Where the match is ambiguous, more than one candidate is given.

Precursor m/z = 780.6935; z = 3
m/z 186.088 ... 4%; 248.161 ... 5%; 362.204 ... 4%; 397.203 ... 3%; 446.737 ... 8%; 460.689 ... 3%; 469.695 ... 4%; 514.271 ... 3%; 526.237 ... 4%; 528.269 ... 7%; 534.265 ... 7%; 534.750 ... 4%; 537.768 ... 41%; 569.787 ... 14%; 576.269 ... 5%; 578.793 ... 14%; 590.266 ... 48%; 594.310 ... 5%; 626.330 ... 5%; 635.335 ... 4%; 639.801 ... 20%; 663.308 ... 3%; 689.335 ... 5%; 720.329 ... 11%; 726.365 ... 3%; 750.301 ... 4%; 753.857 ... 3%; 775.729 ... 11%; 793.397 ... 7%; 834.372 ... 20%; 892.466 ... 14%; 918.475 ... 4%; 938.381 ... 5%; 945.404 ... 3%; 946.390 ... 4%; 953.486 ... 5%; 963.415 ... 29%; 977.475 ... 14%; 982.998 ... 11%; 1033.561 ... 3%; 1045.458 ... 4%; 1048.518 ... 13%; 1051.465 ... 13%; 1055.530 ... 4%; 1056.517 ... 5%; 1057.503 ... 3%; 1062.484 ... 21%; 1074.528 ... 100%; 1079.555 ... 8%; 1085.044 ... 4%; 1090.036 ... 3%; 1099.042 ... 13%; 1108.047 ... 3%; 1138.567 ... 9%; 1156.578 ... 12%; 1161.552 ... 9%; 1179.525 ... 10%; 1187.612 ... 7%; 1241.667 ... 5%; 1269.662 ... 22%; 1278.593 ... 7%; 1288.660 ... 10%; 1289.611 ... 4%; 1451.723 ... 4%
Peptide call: C[+39.9949]PHTRDSTIQVVENGESSQGR
Match confidence: 0.85
Not ruled out: -
PTMs: cyclised carbamidomethylation on C1
Monoisotopic mass: 2339.0560 Da
Share of listed intensity explained: 39%
Protein's organism: Homo sapiens
Residues the ladder does not order: P2-D6, S7-T8, S17-R21
Matched peaks:
460.69 → b8-H2O(2+)
469.70 → b8(2+)
526.24 → b9(2+)
534.27 → y5
590.27 → b10(2+)
639.80 → b11(2+)
663.31 → y6
689.34 → b12(2+)
720.33 → y7
750.30 → b6
753.86 → b13(2+)
834.37 → y8
938.38 → b8
945.40 → y9-H2O
946.39 → y9-NH3
963.42 → y9
1045.46 → y10-NH3
1051.47 → b9
1062.48 → y10
1090.04 → y20-H2O(2+)
1099.04 → y20(2+)
1161.55 → y11
1179.53 → b10
1278.59 → b11
1289.61 → y12

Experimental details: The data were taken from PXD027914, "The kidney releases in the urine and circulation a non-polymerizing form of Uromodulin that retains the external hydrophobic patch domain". The sample material stems from Homo sapiens. The sample: method: Orbitrap Fusion Lumos, trypsin digest, EThcD. Proteolytic enzyme: trypsin. Which fragmentation method? HCD.